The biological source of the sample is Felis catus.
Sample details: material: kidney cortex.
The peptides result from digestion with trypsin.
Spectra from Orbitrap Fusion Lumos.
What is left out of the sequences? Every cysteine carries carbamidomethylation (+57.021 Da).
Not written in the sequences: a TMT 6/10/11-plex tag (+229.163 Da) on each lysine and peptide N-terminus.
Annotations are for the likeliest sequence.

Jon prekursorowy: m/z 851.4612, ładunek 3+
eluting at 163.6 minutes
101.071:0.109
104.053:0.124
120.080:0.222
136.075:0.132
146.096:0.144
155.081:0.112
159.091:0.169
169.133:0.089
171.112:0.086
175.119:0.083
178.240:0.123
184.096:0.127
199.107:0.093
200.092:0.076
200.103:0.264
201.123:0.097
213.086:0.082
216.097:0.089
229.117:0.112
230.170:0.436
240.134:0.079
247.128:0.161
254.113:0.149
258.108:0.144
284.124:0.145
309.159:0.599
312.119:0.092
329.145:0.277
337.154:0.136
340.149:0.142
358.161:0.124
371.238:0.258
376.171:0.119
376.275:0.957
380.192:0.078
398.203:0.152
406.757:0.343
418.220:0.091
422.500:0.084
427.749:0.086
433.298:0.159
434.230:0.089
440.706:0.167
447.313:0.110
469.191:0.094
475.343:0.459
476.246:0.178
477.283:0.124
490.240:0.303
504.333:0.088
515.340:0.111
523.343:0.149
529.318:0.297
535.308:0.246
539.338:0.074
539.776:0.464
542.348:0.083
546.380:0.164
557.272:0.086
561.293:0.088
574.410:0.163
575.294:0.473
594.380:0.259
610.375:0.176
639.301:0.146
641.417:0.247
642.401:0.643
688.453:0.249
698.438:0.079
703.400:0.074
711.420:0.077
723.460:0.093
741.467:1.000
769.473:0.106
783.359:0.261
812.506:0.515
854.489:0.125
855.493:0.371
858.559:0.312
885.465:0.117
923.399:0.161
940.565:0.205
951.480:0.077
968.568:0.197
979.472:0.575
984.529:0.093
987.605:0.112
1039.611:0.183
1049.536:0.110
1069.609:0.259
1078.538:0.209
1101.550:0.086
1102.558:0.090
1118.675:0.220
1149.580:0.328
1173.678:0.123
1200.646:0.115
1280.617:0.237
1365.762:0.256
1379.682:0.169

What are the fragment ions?
376.275 (y1), 475.343 (y2), 574.410 (y3), 688.453 (y4), 858.559 (y6), 987.605 (y7), 1173.678 (y8), 639.301 (b3), 783.359 (b5), 979.472 (b7), 1078.538 (b8), 1149.580 (b9), 1280.617 (b10), 1379.682 (b11), 951.480 (a7), 104.053 (Imm-M), 136.075 (Imm-Y), 159.091 (Imm-W), 230.170 (intact tag)

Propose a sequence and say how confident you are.
1) YMN[+0.9840]SGPVVAMVWEGLNVVK: 95%

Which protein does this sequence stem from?
Nucleoside diphosphate kinase (NME2, A0ABI7Y4P9), residues 67 to 85.

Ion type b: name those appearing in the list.
b3, b5, b7, b8, b9, b10 and b11.

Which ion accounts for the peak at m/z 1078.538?
mz=1078.538; ion=b8; description=the first 8 residues (YMNSGPVV), charge 1+